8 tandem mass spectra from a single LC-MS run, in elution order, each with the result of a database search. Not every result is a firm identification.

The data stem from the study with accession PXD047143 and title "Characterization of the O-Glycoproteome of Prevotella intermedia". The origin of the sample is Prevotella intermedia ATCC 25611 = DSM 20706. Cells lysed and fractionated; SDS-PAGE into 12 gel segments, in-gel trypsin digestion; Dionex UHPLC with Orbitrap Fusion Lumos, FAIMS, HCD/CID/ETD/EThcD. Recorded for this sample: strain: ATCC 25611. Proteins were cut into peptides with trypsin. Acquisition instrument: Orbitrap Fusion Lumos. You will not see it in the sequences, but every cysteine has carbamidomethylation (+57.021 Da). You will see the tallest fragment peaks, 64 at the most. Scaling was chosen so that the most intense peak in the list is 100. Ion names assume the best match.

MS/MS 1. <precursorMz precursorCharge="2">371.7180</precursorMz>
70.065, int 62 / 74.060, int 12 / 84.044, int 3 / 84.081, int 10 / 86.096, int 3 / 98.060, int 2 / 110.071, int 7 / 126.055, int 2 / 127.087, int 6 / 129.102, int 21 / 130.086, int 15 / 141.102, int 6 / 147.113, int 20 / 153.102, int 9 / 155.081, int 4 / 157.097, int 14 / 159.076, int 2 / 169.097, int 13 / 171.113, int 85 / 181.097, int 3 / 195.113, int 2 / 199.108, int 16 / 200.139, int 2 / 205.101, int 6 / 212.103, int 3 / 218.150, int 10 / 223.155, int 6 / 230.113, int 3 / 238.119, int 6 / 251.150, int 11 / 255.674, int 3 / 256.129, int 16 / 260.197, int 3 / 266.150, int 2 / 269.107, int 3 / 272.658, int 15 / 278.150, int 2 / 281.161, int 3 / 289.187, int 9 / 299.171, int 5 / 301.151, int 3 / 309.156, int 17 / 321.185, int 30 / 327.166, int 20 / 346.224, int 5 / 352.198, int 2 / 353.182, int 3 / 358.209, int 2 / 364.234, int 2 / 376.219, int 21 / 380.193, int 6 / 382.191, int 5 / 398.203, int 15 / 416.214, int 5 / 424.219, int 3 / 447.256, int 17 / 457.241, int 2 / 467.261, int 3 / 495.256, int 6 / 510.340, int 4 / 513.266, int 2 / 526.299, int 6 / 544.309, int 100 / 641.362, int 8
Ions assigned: no assignments
Assignment: none found

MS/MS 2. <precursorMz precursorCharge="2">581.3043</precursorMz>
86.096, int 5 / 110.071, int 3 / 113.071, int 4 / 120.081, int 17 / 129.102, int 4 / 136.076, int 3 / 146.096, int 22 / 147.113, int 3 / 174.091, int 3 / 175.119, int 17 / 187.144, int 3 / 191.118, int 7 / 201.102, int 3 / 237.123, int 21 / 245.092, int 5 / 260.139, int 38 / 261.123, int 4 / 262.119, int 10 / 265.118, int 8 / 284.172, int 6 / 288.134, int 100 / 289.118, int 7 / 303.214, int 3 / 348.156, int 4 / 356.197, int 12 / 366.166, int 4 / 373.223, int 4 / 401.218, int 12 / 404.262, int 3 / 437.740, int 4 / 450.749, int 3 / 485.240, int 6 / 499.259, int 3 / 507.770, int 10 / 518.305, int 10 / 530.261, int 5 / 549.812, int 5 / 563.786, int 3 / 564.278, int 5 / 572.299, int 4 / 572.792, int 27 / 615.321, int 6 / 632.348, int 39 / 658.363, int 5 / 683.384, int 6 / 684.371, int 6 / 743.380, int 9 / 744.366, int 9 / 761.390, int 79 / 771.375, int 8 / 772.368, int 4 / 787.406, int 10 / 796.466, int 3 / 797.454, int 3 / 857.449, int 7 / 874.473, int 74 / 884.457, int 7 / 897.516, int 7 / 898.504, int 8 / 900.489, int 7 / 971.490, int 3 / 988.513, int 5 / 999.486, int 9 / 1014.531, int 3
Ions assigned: no assignments
Assignment: no peptide assigned

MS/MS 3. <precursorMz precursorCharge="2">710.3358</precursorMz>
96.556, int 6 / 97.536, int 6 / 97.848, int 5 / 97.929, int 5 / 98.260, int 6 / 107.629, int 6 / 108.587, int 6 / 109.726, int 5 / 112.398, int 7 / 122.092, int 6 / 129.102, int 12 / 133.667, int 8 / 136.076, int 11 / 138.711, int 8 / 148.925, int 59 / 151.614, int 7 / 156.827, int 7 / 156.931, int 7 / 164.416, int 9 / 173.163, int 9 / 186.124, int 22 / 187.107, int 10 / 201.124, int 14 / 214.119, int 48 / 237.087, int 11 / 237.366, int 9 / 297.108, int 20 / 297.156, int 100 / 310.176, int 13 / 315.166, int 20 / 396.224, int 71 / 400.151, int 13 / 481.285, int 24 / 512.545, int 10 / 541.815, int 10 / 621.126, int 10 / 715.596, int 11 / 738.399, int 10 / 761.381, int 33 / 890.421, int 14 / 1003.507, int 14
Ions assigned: no assignments
Assignment: unknown

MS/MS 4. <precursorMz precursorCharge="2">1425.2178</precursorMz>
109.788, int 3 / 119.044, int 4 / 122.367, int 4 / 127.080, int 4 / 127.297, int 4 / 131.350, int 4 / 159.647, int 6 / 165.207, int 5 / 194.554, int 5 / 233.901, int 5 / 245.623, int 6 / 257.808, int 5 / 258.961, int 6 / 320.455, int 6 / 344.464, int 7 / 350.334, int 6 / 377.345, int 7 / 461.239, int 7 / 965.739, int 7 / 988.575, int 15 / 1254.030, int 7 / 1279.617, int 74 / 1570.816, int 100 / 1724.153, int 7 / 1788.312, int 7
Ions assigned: no assignments
Assignment: not identified

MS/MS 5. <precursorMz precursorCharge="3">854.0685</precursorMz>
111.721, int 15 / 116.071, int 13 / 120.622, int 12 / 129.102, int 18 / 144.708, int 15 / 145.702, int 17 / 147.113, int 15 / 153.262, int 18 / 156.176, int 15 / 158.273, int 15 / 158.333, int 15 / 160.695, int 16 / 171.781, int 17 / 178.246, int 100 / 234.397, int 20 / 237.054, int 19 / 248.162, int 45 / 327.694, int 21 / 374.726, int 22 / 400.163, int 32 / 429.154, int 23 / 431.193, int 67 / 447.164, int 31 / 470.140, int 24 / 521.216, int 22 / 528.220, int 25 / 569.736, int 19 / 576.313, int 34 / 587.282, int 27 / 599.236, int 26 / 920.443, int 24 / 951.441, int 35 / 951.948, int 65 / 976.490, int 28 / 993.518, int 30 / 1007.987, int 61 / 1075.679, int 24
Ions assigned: 116.071 is y2-NH3²⁺ | 129.102 is y1-H2O | 147.113 is y1 | 248.162 is y2 | 429.154 is b4-H2O | 447.164 is b4 | 528.220 is b5-H2O | 587.282 is y5 | 951.441 is y17²⁺ | 951.948 is y17²⁺+i | 976.490 is y9-NH3 | 993.518 is y9 | 1007.987 is y18²⁺
Assignment: GCQTVIGSNNFLM[+15.9949]EGVHISHDTK
Certainty: 0.90

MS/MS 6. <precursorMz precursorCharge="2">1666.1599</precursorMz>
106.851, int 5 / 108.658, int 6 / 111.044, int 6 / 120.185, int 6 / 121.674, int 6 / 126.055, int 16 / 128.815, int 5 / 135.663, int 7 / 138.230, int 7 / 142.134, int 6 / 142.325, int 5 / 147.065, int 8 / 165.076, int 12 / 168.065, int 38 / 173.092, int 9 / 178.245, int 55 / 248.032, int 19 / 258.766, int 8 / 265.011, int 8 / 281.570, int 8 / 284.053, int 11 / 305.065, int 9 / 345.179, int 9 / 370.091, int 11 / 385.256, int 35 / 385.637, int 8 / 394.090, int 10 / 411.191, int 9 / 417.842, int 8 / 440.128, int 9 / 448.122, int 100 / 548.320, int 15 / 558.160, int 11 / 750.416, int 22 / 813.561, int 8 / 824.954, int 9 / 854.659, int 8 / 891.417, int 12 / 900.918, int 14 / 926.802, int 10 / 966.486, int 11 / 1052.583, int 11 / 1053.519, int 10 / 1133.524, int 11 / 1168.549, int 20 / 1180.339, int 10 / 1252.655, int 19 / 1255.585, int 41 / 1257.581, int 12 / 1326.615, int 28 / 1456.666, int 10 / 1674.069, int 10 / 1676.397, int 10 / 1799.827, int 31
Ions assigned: no assignments
Assignment: unassigned

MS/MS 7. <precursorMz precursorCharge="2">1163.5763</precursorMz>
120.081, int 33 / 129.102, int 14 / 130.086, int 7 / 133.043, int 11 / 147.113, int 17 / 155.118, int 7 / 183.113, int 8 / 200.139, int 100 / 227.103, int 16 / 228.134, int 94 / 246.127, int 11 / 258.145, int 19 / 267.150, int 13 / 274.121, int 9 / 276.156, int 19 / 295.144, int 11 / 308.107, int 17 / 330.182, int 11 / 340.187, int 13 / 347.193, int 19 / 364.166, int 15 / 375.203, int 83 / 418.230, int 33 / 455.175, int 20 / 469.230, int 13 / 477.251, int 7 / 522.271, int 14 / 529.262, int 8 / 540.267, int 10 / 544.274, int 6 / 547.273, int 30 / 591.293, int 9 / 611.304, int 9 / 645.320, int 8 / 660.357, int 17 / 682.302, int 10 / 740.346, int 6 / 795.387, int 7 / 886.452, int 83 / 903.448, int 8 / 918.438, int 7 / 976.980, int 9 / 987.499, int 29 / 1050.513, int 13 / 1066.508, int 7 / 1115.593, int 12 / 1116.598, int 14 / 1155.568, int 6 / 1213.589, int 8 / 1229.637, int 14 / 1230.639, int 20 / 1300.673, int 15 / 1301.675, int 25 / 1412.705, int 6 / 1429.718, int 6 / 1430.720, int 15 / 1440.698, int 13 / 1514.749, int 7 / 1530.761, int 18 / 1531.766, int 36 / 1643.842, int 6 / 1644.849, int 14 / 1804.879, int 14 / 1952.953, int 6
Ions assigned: no assignments
Assignment: not identified
Some peaks fit a peptide that may have been co-isolated: NIFFCITEANKTPEIEAAEK/2 at m/z 1163.07, with 147.113 is y1 | 228.134 is b2 | 276.156 is y2 | 347.193 is y3 | 375.203 is b3 | 418.230 is y4 | 522.271 is b4 | 547.273 is y5 | 660.357 is y6 | 682.302 is b5 | 795.387 is b6 | 886.452 is y8 | 987.499 is y9 | 1115.593 is y10 | 1229.637 is y11 | 1300.673 is y12 | 1429.718 is y13 | 1530.761 is y14 | 1643.842 is y15

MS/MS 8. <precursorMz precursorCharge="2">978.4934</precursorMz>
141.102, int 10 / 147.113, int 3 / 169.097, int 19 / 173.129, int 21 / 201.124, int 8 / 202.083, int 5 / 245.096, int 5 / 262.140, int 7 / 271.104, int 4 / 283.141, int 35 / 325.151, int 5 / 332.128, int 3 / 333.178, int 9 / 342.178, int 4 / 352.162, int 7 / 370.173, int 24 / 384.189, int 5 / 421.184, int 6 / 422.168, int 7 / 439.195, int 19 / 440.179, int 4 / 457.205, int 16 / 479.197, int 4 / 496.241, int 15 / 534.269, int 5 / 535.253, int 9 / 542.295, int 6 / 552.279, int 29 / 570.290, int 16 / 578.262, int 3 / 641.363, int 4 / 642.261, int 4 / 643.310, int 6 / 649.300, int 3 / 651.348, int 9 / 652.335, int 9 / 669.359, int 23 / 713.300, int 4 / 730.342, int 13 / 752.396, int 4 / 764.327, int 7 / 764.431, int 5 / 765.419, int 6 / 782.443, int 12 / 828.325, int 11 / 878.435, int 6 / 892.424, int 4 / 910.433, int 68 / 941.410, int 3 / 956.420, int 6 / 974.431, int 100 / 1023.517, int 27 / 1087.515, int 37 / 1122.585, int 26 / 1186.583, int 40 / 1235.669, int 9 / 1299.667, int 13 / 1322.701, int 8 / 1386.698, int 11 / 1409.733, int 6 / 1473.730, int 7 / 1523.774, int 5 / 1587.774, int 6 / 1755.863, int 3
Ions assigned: no assignments
Assignment: no peptide assigned